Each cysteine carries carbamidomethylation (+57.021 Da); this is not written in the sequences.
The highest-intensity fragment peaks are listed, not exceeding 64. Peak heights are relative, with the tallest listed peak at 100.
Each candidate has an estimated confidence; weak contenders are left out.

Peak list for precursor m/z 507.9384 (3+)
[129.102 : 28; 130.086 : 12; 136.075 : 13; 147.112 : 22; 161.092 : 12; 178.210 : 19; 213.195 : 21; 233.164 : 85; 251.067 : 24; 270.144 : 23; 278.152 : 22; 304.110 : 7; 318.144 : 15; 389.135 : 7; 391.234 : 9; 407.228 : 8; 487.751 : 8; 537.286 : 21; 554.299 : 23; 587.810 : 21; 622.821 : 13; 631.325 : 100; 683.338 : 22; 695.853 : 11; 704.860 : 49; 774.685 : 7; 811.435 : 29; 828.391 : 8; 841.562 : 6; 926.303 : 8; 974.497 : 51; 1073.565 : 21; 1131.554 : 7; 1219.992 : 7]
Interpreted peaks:
631.325	y10++
233.164	a2
974.497	y7
704.860	y11++
811.435	y6
129.102	y1-H2O
554.299	y4
147.112	y1
683.338	y5
278.152	y2
537.286	y8++
1073.565	y8
587.810	y9++
136.075	immonium Y
130.086	y1-NH3
695.853	y11-H2O++
391.234	y3
487.751	y7++
Ranked matches:
* LFSTVYKEYLMK (prob. 99%)
Mods: none
Theoretical neutral mass: 1520.7949 Da
Explained intensity: 74%
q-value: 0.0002
Species: Mycolicibacterium smegmatis
Residues the ladder does not order: none

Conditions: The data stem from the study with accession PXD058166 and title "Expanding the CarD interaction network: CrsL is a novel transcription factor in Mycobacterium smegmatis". The sample analysed here came from Mycolicibacterium smegmatis. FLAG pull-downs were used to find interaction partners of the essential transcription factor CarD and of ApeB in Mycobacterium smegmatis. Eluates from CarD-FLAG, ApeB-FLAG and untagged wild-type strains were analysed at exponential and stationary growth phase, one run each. The sample: material: cells; genotype: CarD-FLAG; treatment: anhydrotetracycline induction; dose: 1 ng/mL anhydrotetracycline; time: stationary phase (24 h); medium: Middlebrook 7H9 with 0.2% glycerol and 0.05% Tween 80; extract: anti-FLAG immunoprecipitation eluate. The proteins were cleaved with trypsin. MS/MS on Orbitrap Fusion Lumos, fragmentation by HCD.